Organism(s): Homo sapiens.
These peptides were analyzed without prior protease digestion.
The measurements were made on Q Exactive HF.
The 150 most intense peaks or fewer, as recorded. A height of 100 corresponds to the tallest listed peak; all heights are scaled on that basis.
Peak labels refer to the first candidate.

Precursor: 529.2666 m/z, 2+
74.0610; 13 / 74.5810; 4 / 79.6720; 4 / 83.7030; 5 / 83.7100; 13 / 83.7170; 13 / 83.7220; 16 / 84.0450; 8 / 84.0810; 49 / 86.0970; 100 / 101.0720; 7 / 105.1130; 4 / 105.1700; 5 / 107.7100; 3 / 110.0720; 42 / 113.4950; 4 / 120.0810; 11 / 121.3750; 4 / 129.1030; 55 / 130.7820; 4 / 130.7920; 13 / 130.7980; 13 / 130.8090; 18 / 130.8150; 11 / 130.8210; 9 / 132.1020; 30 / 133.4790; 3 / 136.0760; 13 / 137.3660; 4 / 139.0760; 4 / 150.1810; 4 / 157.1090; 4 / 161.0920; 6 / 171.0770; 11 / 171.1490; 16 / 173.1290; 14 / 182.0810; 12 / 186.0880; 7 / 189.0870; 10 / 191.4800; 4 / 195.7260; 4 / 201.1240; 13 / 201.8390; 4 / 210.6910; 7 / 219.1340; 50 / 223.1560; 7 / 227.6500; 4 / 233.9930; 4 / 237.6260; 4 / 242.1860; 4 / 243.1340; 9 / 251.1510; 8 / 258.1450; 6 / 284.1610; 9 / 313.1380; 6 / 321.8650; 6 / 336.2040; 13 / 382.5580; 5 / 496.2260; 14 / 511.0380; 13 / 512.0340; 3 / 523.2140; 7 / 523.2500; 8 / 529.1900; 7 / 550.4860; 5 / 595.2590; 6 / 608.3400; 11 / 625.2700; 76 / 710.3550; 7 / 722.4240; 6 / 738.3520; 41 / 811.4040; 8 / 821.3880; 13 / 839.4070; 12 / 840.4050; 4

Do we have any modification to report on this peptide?
No reportable modification.

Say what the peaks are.
132.1020  y1
219.1340  y2
496.2260  b4
625.2700  b5
313.1380  b5^2
738.3520  b6
839.4070  b7
201.1240  y2-H2O
821.3880  b7-H2O
710.3550  a6
811.4040  a7
161.0920  int(TS-CO)
171.0770  int(TS-H2O)
189.0870  int(TS)
243.1340  int(EL)
74.0610  immonium T
84.0450  immonium E-H2O
86.0970  immonium L/I
110.0720  immonium H
840.4050  b7+i

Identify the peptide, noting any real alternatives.
1. RHSDELTSL	0.99